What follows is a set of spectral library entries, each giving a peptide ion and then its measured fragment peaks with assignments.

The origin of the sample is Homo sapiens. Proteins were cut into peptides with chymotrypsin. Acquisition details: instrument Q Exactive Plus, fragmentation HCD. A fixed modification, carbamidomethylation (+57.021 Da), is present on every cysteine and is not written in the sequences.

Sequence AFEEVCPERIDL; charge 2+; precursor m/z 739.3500
{100.2719, 5.6}
{102.0552, 7.1} [imm(E)]
{110.0713, 5.6}
{120.0808, 55.2} [imm(F)]
{129.1022, 14.7}
{132.1019, 6.6} [y1]
{133.0427, 7.2} [imm(C(cam))]
{136.0755, 15.2}
{182.0809, 8.3}
{191.1175, 74.4} [a2]
{201.0869, 5.1}
{201.1228, 8.9}
{210.0249, 4.7}
{219.1124, 57.6} [b2]
{229.1180, 8.5} [y2-H2O]
{241.0818, 6.9} [int(EE-H2O)]
{247.1282, 7.1} [y2]
{259.0919, 23.9} [int(EE)]
{277.1168, 11.6} [int(FE)]
{340.1496, 8.7} [int(EEV-H2O)]
{348.1552, 21.3} [b3]
{358.1609, 12.1} [int(EEV)]
{406.1603, 9.7} [int(FEE)]
{449.2010, 4.6} [a4]
{477.1953, 30.4} [b4]
{516.3140, 11.5} [y4]
{531.2454, 4.4}
{548.2711, 8.3} [a5]
{576.2645, 8.8} [b5]
{611.3141, 12.3} [int(PERID)]
{742.4077, 90.3} [y6]
{771.3395, 14.7}
{870.4100, 4.6}
{902.4371, 100.0} [y7]
{1001.5069, 40.2} [y8]
{1112.5499, 4.6}
{1118.4835, 5.6} [b9]
{1130.5480, 30.5} [y9]
{1232.5872, 5.8}
{1259.5924, 26.9} [y10]
Confidence in the match: almost certain